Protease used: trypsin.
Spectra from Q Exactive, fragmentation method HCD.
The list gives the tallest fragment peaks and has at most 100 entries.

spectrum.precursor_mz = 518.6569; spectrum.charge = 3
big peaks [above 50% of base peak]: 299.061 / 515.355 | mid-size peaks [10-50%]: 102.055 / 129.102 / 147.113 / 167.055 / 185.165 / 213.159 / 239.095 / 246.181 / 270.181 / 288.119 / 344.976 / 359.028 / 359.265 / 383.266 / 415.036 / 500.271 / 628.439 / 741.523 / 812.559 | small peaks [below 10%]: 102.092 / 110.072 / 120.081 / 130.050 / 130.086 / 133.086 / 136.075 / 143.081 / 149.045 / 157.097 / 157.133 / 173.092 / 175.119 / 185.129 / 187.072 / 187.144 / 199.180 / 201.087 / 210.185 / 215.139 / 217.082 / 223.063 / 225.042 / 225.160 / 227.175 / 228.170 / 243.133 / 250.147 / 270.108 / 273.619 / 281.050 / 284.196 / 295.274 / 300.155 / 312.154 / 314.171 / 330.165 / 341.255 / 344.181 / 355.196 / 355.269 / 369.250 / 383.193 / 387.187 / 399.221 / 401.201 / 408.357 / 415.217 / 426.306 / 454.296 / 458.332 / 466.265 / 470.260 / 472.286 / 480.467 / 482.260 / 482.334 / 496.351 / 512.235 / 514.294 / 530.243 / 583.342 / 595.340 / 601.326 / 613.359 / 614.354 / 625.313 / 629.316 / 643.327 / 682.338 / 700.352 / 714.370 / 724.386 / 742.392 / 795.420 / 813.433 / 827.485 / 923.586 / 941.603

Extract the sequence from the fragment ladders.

The precursor sits at m/z 518.6569 with charge 3+, so the neutral mass is 1552.949 Da.

Beginning at water plus a proton (19.018), read the y ions from the C-terminus:
y1 147.113: +128.095 = K
y2 246.181: +99.068 = V
y3 359.265: +113.084 = L/I
y4 458.332: +99.067 = V
y5 515.355: +57.023 = G
y6 628.439: +113.084 = L/I
y7 741.523: +113.084 = L/I
y8 812.559: +71.036 = A
y9 941.603: +129.044 = E
Delta (MH+ - last y): 612.35 = an unread stretch

b series | from N-terminus | start H+ (1.007):
b2 213.159: +212.152 = a gap consistent with L/I + V
b3 284.196: +71.037 = A
b4 399.221: +115.025 = D
b5 500.271: +101.050 = T
b6 613.359: +113.088 = L/I
b7 742.392: +129.033 = E
b8 813.433: +71.041 = A

Putting the steps together: (212.152 Da)ADTLEALLGVLVK. This is not a full sequence. Read L as L or I.

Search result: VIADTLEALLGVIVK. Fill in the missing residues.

VI weighs 212.152, for the gap of 212.152.
The peptide's calculated mass is 1552.944 Da.

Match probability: 99%
Ions assigned:
102.055	immonium E
129.102	y1-H2O
130.086	y1-NH3
147.113	y1
185.165	a2
213.159	b2
228.170	y2-H2O
246.181	y2
270.108	ADT-H2O internal
270.181	LGV internal
284.196	b3
288.119	ADT internal
300.155	IAD internal
312.154	DTL-H2O internal
314.171	LEA internal
330.165	DTL internal
341.255	y3-H2O
344.181	TLE internal
359.265	y3
369.250	GVIV internal
383.266	LLGV internal
399.221	b4
401.201	IADT internal
415.217	TLEA internal
458.332	y4
482.260	b5-H2O
500.271	b5
515.355	y5
595.340	b6-H2O
613.359	b6
628.439	y6
724.386	b7-H2O
741.523	y7
742.392	b7
795.420	b8-H2O
812.559	y8
813.433	b8
923.586	y9-H2O
941.603	y9